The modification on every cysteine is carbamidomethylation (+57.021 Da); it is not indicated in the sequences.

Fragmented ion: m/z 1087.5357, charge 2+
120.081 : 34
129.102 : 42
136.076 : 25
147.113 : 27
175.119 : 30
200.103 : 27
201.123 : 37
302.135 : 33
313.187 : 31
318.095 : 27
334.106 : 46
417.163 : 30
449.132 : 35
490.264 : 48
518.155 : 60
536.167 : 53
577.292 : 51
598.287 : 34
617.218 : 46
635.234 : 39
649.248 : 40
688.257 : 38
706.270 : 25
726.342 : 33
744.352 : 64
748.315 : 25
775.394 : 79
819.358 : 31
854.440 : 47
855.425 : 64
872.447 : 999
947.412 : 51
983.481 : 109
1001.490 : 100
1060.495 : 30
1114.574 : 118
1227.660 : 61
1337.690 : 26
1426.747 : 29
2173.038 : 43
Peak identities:
y1 147.11
y4 490.26
y5 577.29
y7 775.39
y8 872.45
y9 1001.49
y10 1114.57
y11 1227.66
y13 1426.75
b2 201.12
b6 649.25
b7 748.32
b8 819.36
b9 947.41
b10 1060.50
y1-H2O 129.10
y8-H2O 854.44
y8-NH3 855.43
y9-H2O 983.48
int. AQ 200.10
int. SDV 302.14
int. AQI 313.19
int. DSD 318.10
int. SMD 334.11
int. DSDV 417.16
int. MDSD 449.13
int. PPTSSQ 598.29
Candidates:
1. ISMDSDVAQIIEPPTSSQQK	very strong, 99%
Formula: C91H152N24O35S
Theoretical neutral mass: 2173.0573 Da
Precursor mass error: -0.2 ppm
Intensity explained: 81%
Bonds covered: 12 of 19
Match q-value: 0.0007

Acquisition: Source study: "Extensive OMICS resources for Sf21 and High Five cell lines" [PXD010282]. The study's record names Spodoptera frugiperda and Trichoplusia ni. Recorded for this sample: strain: Sf21; material: cells; extract: tryptic peptides, high pH reversed-phase prefractionated; method: MaxQuant Andromeda peak list, HCD FTMS. The proteins were cleaved with trypsin. The peak lists were processed by MaxQuant, which moves fragments of known charge to their 1+ m/z.